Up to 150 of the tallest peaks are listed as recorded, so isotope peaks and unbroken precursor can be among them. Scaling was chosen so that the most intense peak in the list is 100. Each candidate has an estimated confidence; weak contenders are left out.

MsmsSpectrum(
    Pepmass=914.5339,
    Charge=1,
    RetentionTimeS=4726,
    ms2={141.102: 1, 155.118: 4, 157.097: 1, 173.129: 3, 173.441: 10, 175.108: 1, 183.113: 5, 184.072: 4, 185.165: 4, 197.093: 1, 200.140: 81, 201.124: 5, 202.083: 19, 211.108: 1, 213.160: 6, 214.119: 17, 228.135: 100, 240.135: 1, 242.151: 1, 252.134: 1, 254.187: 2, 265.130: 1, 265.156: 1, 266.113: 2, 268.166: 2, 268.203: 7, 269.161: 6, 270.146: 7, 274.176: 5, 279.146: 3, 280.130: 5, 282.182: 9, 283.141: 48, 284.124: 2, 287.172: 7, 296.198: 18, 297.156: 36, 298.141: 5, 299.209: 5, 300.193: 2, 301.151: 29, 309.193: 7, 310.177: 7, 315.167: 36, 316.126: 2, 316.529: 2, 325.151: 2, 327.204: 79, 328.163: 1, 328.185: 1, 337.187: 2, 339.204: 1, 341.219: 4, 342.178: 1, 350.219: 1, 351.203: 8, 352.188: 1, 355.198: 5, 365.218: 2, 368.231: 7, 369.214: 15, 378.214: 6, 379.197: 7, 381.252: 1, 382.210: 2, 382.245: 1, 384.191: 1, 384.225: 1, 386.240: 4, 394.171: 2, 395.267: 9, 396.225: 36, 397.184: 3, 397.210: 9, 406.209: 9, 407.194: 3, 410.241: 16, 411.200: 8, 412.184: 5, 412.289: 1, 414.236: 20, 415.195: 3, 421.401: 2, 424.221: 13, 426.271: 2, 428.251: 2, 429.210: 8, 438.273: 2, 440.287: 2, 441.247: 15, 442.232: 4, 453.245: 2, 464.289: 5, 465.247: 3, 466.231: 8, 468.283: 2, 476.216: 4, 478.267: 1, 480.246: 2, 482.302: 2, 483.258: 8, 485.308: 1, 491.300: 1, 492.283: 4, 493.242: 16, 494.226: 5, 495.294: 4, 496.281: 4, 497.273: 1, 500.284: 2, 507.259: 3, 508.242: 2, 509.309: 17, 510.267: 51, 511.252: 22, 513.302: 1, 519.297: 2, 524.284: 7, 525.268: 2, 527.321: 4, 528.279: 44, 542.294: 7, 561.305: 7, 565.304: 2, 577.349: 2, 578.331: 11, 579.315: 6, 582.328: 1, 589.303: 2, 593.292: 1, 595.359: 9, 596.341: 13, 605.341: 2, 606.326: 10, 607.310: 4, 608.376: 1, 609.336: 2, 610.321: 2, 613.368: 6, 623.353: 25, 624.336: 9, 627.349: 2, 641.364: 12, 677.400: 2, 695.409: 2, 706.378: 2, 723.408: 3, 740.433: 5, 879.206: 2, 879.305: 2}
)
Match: NIVNSIVGV
Posterior probability: 99%
PTMs: none | Precursor mass error: +3.7 ppm | Cleavages seen: 6 of 8 | Protein: Solute carrier family 38 member 10 (SLC38A10, Q9HBR0) | Location: 14-22 | Species: Homo sapiens | Neutral mass: 913.527 Da
Peak assignments: 157.097 (y2-H2O), 173.129 (SI-CO internal), 175.108 (y2), 183.113 (SI-H2O internal), 184.072 (NS-H2O internal), 185.165 (IV-CO internal), 200.140 (a2), 201.124 (SI internal), 202.083 (NS internal), 213.160 (IV internal), 214.119 (VN internal), 228.135 (b2), 274.176 (y3), 282.182 (SIV-H2O internal), 283.141 (VNS-H2O internal), 297.156 (NSI-H2O internal), 299.209 (a3), 300.193 (SIV internal), 301.151 (VNS internal), 315.167 (NSI internal), 327.204 (b3), 414.236 (IVNS internal), 424.221 (b4-NH3), 441.247 (b4), 500.284 (a5), 510.267 (b5-H2O), 511.252 (b5-NH3), 528.279 (b5), 613.368 (a6), 623.353 (b6-H2O), 624.336 (b6-NH3), 641.364 (b6), 723.408 (b7-NH3), 740.433 (b7)

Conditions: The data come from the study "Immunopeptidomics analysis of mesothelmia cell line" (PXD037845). Origin (species): Homo sapiens. The workflow contained no protease digestion step. For these measurements the instrument was Orbitrap Fusion.